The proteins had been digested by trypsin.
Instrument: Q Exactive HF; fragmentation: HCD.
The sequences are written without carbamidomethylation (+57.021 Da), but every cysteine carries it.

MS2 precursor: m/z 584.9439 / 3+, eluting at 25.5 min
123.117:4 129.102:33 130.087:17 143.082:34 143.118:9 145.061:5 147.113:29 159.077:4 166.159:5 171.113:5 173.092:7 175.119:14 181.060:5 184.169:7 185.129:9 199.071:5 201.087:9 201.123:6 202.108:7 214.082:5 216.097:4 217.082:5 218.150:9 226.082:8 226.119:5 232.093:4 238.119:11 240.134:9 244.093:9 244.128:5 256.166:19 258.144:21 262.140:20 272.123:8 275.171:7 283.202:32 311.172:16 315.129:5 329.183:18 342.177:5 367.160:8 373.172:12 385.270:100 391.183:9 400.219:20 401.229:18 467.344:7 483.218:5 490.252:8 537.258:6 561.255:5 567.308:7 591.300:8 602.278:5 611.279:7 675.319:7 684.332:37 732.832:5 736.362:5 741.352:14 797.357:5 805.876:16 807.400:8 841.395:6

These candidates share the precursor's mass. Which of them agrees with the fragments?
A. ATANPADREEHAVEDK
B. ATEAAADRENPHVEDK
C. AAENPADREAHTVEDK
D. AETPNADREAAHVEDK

C. The b and y ions that match come to 7 for A, 7 for B, 12 for C and 6 for D.

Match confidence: near certain, 99%
Matched peaks: y12(2+) (684.332) | b2 (143.082) | y1-18 (129.102) | y1 (147.113) | y2 (262.140) | y1-17 (130.087) | y14(2+) (805.876) | y13(2+) (741.352) | y3-18 (373.172) | y3 (391.183) | y5 (591.300) | y4 (490.252) | b3 (272.123) | y12-18(2+) (675.319) | y15(2+) (841.395) | y14-17(2+) (797.357) | a3 (244.128) | internal-AEN (315.129) | y13-17(2+) (732.832) | b5 (483.218)